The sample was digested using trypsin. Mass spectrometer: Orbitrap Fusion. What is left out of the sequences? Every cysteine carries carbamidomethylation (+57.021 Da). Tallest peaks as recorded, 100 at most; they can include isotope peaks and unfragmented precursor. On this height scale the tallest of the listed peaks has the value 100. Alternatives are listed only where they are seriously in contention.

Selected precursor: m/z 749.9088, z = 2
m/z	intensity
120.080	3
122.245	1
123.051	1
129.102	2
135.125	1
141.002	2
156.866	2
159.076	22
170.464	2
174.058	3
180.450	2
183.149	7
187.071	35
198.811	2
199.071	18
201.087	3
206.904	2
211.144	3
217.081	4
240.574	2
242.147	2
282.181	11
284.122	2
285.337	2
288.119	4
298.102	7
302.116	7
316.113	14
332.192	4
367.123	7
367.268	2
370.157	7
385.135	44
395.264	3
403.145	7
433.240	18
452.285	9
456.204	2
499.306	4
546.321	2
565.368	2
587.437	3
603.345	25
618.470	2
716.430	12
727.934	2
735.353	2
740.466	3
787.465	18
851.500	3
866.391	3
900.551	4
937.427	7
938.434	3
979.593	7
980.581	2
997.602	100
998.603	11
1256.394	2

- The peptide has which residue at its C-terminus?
  K (lysine).

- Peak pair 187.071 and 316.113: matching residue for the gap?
  Measured gap 129.042 versus residue mass 129.043: a match to glutamate (E).

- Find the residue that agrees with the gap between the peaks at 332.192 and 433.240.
  The gap equals 101.048 and corresponds to threonine (T), which has a residue mass of 101.048.

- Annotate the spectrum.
  997.602 (y10) | 385.135 (b4-H2O) | 187.071 (b2) | 603.345 (y6) | 159.076 (a2) | 787.465 (y8) | 199.071 (internal ES-H2O) | 433.240 (y4) | 316.113 (b3) | 716.430 (y7) | 282.181 (internal PLA) | 998.603 (y10 isotope) | 452.285 (internal PLALG) | 979.593 (y10-H2O) | 403.145 (b4) | 183.149 (internal PL-CO) | 298.102 (b3-H2O) | 217.081 (internal ES) | 332.192 (y3) | 900.551 (y9) | 499.306 (y10++) | 288.119 (a3) | 395.264 (internal PLAL) | 201.087 (internal AE) | 211.144 (internal PL) | 546.321 (y5) | 129.102 (y1-H2O) | 565.368 (internal PLALGL) | 980.581 (y10-NH3) | 242.147 (internal ALG)

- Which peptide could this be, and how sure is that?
  DAESVPLALGLTGQK - 0.99